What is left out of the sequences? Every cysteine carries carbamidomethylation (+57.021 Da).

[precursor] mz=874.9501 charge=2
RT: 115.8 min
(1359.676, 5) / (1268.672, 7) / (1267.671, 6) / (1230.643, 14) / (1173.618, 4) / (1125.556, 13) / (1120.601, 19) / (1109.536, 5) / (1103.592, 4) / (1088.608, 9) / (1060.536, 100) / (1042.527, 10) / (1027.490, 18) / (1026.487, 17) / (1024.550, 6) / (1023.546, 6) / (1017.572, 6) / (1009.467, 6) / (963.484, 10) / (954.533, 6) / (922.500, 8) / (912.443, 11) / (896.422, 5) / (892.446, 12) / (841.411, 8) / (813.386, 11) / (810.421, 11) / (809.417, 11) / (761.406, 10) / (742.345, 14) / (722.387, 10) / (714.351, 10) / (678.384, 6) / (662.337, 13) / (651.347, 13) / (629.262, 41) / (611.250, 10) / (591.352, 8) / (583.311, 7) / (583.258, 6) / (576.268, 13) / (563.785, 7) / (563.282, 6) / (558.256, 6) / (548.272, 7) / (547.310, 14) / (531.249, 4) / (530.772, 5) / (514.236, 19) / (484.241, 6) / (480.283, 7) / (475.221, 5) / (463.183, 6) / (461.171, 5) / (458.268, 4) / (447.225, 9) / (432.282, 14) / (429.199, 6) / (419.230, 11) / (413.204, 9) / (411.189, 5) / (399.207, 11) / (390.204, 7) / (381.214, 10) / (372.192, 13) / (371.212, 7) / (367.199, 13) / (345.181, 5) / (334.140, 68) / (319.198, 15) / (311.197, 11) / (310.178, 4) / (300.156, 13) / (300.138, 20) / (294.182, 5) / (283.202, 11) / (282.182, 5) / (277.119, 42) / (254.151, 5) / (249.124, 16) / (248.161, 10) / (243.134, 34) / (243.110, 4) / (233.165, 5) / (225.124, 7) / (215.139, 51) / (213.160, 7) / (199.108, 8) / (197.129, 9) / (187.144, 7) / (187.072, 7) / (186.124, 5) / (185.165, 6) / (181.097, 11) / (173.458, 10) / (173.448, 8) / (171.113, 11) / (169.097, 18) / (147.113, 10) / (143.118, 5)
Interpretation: EIFEGLPAMVDDIATK (confidence 0.90)
Modifications: none
Molecular formula: C78H125N17O26S
Precursor mass error: +8.8 ppm
Intensity explained: 50%
Cleavages seen: 15 of 15
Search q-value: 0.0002
Source protein: FAD dependent oxidoreductase (fixC, D5REM2)
Organism: Fusobacterium nucleatum
Residues whose order the peaks leave open: none
Fragment assignments: 147.113 -> y1, 215.139 -> a2, 225.124 -> b2-H2O, 243.134 -> b2, 248.161 -> y2, 282.182 -> internal LPA, 300.138 -> internal PAM, 300.156 -> internal EGL, 319.198 -> y3, 334.140 -> internal FEG, 372.192 -> b3-H2O, 390.204 -> b3, 399.207 -> internal PAMV, 432.282 -> y4, 447.225 -> internal IFEG, 461.171 -> internal MVDD, 514.236 -> internal PAMVD, 530.772 -> y10²⁺, 547.310 -> y5, 548.272 -> a5, 558.256 -> b5-H2O, 576.268 -> b5, 629.262 -> internal PAMVDD, 662.337 -> y6, 761.406 -> y7, 810.421 -> y15²⁺, 892.446 -> y8, 963.484 -> y9, 1042.527 -> y10-H2O, 1060.536 -> y10, 1173.618 -> y11, 1230.643 -> y12, 1359.676 -> y13

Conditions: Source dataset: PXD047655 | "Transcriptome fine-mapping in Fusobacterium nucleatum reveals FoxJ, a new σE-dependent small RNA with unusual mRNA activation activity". Sample: Fusobacterium nucleatum subsp. nucleatum ATCC 23726. The sample: strain: ATCC 23726; material: cells; genome: NZ_CP028109.1. The protease here was trypsin. The spectra come from Orbitrap Fusion, and fragmentation was by HCD.